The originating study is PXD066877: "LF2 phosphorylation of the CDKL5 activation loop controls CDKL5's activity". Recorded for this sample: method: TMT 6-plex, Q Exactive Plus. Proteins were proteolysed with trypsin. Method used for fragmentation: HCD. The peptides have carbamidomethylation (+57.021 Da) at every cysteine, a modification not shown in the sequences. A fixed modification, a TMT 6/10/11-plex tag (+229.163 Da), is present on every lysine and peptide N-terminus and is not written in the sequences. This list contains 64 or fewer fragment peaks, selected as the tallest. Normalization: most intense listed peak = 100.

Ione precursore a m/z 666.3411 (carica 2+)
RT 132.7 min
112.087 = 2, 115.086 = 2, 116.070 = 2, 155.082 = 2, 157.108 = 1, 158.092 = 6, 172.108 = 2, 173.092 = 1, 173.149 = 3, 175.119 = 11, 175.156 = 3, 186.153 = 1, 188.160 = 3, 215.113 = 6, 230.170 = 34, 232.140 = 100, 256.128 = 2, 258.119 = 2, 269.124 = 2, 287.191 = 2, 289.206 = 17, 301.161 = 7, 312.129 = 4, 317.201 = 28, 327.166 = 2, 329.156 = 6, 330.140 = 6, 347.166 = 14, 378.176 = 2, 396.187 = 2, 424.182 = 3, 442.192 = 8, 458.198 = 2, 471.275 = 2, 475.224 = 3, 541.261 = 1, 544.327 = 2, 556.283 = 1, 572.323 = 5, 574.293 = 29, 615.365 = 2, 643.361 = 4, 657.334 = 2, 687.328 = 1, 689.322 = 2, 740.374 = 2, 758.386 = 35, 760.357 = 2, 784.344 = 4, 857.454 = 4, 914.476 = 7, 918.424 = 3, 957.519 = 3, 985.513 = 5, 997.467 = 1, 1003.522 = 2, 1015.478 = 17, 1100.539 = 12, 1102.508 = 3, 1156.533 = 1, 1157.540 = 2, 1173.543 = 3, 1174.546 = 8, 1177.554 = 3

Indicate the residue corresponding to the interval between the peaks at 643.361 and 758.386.
The distance between the peaks is 115.025, which fits the residue mass of aspartate (D), 115.027.

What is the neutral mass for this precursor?
1330.668 Da, calculated as (m/z − 1.00728) × 2.

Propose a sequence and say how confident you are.
SPGTADVGAN(deam)GR [99%]

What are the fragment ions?
- 232.140: y2
- 758.386: b6
- 230.170: whole tag
- 574.293: y6
- 317.201: b1
- 1015.478: y11
- 289.206: a1
- 347.166: y3
- 1100.539: b10
- 175.119: y1
- 442.192: int. PGTAD
- 914.476: b8
- 158.092: y1-NH3
- 215.113: y2-NH3
- 329.156: y3-H2O
- 330.140: y3-NH3
- 572.323: b4
- 985.513: b9
- 857.454: b7
- 643.361: b5
- 475.224: y5
- 918.424: y10
- 957.519: a9
- 471.275: b3
- 689.322: y7
- 112.087: R-NH3 immonium
- 657.334: prec-H2O++
- 155.082: int. PG
- 458.198: y5-NH3
- 740.374: b6-H2O
- 544.327: a4
- 327.166: int. PGTA
- 760.357: y8
- 615.365: a5
- 256.128: int. PGT
- 997.467: y11-H2O
- 157.108: y1-H2O
- 173.092: int. TA
- 541.261: int. PGTADV

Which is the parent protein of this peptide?
Flagellar associated protein (CHLRE_12g518050v5, A0A2K3D3W4), residues 220 to 231.

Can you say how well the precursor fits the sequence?
The m/z should be 666.3413 in theory, so the error is -0.3 ppm.

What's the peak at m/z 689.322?
Peak m/z 689.322 -> y7: the last 7 residues (DVGANGR), charge 1+.

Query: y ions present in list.
y1, y2, y3, y5, y6, y7, y8, y10 and y11.